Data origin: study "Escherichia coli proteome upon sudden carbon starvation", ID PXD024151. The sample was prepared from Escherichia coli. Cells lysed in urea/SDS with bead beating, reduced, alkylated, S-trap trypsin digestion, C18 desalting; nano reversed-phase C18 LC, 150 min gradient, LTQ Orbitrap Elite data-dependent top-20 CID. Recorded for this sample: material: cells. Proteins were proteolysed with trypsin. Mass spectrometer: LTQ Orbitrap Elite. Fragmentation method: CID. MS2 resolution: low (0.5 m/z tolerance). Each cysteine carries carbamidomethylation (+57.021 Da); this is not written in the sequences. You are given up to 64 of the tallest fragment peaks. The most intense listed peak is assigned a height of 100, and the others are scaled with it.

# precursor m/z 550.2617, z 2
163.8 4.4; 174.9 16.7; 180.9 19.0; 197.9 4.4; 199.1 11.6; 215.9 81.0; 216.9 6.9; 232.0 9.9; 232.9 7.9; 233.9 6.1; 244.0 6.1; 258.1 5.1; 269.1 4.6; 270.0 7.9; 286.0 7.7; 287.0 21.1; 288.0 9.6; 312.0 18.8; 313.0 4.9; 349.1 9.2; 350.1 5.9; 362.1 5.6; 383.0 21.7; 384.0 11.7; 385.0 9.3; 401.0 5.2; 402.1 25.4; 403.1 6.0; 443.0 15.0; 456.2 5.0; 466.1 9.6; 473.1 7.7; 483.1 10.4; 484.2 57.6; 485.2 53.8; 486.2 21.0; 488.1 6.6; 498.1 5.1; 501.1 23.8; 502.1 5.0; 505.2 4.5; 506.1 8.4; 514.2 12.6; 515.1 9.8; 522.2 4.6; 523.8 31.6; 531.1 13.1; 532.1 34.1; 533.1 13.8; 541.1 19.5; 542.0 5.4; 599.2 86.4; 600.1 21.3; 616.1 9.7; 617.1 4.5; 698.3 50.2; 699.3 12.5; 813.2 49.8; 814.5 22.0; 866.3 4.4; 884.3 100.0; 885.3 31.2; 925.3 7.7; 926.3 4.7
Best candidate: SQADVDTAHR (prob. 99%)
Molecular formula: C43H70N16O18
Monoisotopic mass: 1098.5054 Da
Precursor error: +3.1 ppm
Bond coverage: 8 of 9
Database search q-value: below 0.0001
From protein: HTH-type transcriptional regulator YjdC (yjdC, P0ACU7)
Location: 164-173
Precursor neutral mass: 1098.509 Da
Order not shown by the fragments: S1-Q2
Ion assignments: y1 = 174.9, y2 = 312.0, y3 = 383.0, y4 = 484.2, y5 = 599.2, y6 = 698.3, y7 = 813.2, y8 = 884.3, b2 = 215.9, b3 = 287.0, b4 = 402.1, b5 = 501.1, b6 = 616.1, b9 = 925.3, y4-H2O = 466.1, y8-H2O = 866.3, b2-H2O = 197.9, b2-NH3 = 199.1, b3-H2O = 269.1, b3-NH3 = 270.0, b5-H2O = 483.1, a5 = 473.1, precursor-H2O++ = 541.1, b4 13C = 403.1, b5 13C = 502.1, y5 13C = 600.1, b6 13C = 617.1, y6 13C = 699.3, y8 13C = 885.3, b9 13C = 926.3